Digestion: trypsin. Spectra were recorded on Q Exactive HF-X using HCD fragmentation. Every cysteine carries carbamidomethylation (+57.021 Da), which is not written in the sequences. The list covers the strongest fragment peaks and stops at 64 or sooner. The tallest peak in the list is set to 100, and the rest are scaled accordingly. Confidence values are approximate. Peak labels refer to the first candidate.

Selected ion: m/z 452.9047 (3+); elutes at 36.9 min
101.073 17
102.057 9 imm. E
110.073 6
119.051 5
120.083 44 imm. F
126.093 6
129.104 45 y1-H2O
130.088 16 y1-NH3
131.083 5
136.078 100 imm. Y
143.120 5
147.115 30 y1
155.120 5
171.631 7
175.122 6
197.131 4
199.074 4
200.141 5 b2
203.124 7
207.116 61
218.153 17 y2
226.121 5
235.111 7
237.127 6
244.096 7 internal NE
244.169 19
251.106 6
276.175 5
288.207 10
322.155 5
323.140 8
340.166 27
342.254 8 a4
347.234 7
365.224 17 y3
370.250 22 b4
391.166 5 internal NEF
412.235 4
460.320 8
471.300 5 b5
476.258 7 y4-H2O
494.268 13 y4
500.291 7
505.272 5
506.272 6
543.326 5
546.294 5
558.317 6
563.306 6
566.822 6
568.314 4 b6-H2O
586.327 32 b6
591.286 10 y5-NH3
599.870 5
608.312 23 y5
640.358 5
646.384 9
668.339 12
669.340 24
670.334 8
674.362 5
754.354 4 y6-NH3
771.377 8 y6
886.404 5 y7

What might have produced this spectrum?
KAGITDYNEFAK
Conf.: 0.99
Also possible: none